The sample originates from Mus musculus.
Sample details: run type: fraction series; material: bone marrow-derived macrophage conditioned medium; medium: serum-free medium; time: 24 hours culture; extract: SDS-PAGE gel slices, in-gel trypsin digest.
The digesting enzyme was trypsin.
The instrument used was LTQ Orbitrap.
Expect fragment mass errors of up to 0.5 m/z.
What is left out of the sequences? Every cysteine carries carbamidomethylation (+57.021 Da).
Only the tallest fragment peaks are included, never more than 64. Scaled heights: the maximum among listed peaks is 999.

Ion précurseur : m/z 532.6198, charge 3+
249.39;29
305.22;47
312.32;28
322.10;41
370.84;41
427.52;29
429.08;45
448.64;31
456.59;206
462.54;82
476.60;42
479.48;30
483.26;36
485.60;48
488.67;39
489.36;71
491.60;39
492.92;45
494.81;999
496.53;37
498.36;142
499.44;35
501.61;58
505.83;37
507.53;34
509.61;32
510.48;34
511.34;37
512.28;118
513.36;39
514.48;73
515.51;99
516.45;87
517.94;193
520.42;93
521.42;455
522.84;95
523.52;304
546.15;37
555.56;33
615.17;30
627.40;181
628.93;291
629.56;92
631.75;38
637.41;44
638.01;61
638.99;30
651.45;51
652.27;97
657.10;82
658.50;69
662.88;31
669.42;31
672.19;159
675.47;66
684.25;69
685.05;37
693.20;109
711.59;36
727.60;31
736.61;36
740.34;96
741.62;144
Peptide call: NPQFQKLLEWHR (99%)
Chemical formula: C74H110N22O18
Precursor error: +0.5 ppm
Stretches of unproven order: F4-L7, W10-R12
Fragment annotation:
494.81: y11(3+)
628.93: y9(2+)
627.40: y4
741.62: y11(2+)
498.36: y3
693.20: y10(2+)
740.34: y5
462.54: y10(3+)
499.44: y3 M+1